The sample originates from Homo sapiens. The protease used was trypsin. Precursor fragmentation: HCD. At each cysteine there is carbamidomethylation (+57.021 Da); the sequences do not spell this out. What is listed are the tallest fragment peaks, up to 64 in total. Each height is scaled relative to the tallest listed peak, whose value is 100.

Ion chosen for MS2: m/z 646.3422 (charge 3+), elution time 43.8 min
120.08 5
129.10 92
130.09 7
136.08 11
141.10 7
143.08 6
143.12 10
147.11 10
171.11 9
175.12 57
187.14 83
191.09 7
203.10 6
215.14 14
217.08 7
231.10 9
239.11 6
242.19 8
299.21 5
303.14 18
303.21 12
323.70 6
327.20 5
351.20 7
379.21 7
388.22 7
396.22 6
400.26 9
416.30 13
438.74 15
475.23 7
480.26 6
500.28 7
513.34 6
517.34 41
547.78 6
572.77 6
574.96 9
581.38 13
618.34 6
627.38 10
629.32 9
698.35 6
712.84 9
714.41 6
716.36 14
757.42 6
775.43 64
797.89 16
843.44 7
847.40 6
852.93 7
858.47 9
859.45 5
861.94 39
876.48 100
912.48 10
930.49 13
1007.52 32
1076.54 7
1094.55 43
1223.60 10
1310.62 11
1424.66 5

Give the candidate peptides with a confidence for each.
#1 TLKGLNSESMTEETLKR - 99%

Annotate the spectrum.
143.12 = internal-GL-CO, 171.11 = internal-GL, 175.12 = y1, 187.14 = a2, 203.10 = internal-TE-CO, 215.14 = b2, 217.08 = internal-SE, 231.10 = internal-TE, 242.19 = internal-LK, 299.21 = internal-LKG, 303.21 = y2, 323.70 = y5 2+, 379.21 = y6-H2O 2+, 388.22 = y6 2+, 400.26 = b4, 416.30 = y3, 438.74 = y7 2+, 513.34 = b5, 517.34 = y4, 547.78 = y9 2+, 574.96 = y15 3+, 627.38 = b6, 712.84 = y12 2+, 714.41 = b7, 757.42 = y6-H2O, 775.43 = y6, 797.89 = y14 2+, 852.93 = y15-H2O 2+, 858.47 = y7-H2O, 859.45 = y7-NH3, 861.94 = y15 2+, 876.48 = y7, 912.48 = b9-H2O, 930.49 = b9, 1007.52 = y8, 1076.54 = y9-H2O, 1094.55 = y9, 1223.60 = y10, 1310.62 = y11, 1424.66 = y12